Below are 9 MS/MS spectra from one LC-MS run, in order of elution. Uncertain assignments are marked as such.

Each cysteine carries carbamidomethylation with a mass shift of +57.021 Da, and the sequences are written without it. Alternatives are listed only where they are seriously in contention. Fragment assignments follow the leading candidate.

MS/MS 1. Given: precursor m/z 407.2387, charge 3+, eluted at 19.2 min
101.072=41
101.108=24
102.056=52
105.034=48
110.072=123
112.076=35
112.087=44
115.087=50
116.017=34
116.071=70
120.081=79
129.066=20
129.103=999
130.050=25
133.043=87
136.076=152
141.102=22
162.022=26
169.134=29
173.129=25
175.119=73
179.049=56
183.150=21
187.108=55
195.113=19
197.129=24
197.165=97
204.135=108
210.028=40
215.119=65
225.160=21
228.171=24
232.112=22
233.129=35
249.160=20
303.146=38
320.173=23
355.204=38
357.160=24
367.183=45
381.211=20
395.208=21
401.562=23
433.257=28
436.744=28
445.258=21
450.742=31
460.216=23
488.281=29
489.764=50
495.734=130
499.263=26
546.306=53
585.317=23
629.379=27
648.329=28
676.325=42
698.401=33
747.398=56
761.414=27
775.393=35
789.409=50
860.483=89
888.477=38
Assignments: 204.14 = y2 +GK | 433.26 = b3 +IYR | 629.38 = b5 +PV | 789.41 = b6 +C | 395.21 = b6++ | 888.48 = b7 +V | 129.10 = y1-H2O | 187.11 = y2-NH3 | 249.16 = a2 | 761.41 = a6 | 860.48 = a7 | 401.56 = p-NH3+++ | 101.11 = immonium K | 112.09 = immonium R-NH3 | 133.04 = immonium C(cam) | 136.08 = immonium Y
Peptide matches:
- IYRPVCVKGK (prob. 0.50)
- KIYRPVCVKG (prob. 0.35)
- something unlisted (prob. 0.15)

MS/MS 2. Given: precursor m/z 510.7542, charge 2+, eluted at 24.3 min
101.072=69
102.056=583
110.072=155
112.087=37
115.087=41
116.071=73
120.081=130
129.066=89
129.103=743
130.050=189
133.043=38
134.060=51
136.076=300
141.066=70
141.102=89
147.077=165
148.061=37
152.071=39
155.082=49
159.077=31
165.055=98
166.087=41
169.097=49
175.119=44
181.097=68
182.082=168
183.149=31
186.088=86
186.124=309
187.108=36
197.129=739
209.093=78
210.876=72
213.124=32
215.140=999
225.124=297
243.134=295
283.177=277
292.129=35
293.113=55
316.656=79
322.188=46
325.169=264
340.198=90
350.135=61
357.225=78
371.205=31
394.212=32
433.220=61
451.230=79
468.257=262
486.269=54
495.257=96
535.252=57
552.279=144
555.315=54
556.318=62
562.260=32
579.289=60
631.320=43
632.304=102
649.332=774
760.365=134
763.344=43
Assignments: no ion series assigned
Peptide matches: unassigned

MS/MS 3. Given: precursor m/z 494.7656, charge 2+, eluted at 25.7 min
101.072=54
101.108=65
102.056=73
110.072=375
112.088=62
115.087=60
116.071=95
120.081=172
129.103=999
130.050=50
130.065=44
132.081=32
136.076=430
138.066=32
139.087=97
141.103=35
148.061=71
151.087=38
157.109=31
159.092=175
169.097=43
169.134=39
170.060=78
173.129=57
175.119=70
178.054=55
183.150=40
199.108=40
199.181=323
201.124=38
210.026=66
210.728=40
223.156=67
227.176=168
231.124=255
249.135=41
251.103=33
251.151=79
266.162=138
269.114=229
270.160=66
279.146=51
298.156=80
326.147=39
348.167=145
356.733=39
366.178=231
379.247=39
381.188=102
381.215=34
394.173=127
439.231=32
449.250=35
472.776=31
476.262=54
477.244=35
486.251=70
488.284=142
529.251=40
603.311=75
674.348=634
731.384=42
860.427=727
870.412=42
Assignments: 148.06 = y1 +E | 488.28 = y4 +RLA | 603.31 = y5 +D | 674.35 = y6 +A | 860.43 = y7 +W | 130.05 = y1-H2O | 298.16 = b2-NH3 | 101.11 = a1 | 486.25 = p-NH3++ | 529.25 = internal WADR | 102.06 = immonium E | 112.09 = immonium R-NH3 | 159.09 = immonium W
Peptide matches:
- KWADRLAE (prob. 0.98)
Cleavages seen: 5 of 7

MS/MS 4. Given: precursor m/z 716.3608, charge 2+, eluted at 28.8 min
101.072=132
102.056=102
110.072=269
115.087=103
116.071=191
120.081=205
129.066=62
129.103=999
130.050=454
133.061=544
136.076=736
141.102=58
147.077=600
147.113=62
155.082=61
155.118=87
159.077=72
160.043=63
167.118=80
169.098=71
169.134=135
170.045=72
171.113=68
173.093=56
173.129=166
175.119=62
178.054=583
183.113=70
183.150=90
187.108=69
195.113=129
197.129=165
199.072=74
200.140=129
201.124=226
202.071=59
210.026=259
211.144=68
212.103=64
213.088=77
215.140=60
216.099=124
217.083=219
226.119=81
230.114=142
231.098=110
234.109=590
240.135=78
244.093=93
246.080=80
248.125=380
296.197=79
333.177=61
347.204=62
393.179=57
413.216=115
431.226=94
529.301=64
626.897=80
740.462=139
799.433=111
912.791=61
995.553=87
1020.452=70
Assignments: no ion series assigned
Peptide matches: no peptide assigned

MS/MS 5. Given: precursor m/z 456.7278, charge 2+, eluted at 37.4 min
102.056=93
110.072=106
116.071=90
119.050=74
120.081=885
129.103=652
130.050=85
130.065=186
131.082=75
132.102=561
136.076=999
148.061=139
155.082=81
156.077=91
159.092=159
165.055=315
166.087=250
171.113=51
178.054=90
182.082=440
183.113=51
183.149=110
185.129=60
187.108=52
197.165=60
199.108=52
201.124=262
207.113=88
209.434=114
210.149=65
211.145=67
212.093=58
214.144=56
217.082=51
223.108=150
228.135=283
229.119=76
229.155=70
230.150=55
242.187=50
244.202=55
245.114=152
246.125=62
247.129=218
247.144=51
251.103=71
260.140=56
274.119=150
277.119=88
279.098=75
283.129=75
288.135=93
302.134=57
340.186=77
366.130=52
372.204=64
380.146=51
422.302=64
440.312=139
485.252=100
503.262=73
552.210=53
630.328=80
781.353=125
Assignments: no ion series assigned
Peptide matches: unidentified

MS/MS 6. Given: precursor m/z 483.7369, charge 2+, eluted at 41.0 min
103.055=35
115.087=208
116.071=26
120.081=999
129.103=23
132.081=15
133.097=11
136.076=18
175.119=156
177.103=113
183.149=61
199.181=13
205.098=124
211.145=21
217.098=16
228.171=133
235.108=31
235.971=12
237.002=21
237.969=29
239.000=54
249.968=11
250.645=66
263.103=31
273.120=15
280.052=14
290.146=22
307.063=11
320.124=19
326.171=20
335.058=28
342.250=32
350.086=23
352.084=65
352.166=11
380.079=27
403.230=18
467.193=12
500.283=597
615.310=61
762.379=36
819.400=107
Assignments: 205.10 = y1 +W | 352.17 = y2 +F | 467.19 = y3 +D | 500.28 = b5 | 250.65 = b5++ | 615.31 = b6 +D | 762.38 = b7 +F | 235.11 = internal DF-CO | 263.10 = internal DF | 320.12 = internal GDF | 120.08 = immonium F
Peptide matches:
- KNTVGDFW (prob. 0.30)
- something unlisted (prob. 0.70)

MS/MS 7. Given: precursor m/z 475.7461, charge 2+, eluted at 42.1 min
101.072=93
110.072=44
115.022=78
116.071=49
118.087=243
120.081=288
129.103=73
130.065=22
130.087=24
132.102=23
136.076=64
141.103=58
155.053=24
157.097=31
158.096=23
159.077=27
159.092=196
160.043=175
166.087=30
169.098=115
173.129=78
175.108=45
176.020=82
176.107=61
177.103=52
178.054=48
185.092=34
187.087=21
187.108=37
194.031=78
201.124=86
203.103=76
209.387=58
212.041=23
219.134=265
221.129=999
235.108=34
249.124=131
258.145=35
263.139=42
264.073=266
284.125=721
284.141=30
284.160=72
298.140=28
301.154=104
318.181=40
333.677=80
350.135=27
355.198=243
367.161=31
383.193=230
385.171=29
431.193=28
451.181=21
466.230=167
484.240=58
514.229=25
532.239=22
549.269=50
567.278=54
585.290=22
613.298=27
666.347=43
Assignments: no ion series assigned
Peptide matches: none found

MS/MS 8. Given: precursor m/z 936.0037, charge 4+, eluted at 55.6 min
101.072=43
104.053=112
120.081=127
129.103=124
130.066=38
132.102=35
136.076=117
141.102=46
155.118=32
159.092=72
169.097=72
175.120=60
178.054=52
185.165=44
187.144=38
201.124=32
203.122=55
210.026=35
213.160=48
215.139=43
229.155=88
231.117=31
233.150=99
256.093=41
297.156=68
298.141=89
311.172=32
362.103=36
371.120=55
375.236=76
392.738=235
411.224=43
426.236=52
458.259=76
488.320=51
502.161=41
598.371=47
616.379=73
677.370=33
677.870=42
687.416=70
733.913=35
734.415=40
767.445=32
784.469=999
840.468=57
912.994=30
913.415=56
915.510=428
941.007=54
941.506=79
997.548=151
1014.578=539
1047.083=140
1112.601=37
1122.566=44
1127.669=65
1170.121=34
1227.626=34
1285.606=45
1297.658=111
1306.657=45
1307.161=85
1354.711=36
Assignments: no ion series assigned
Peptide matches: unassigned

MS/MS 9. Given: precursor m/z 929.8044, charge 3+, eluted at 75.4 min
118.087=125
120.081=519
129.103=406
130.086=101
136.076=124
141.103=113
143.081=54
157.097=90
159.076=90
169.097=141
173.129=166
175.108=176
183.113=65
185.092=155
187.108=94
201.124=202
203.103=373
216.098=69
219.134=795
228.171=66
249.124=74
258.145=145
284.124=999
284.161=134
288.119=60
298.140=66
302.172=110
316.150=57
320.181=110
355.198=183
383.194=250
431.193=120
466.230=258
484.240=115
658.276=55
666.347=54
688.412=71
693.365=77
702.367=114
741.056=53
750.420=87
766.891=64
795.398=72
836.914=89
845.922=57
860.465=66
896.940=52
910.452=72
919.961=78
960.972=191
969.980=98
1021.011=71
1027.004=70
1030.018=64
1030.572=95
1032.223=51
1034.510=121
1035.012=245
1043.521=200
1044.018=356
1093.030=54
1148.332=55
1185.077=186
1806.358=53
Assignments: no ion series assigned
Peptide matches: no reliable match

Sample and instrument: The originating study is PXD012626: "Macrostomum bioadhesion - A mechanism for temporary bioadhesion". This sample is of Macrostomum lignano origin. Recorded for this sample: strain: DV1; material: tail tissue; extract: deglycosylated. Protease for the digest: Lys-N. Which instrument and fragmentation? Q Exactive and HCD.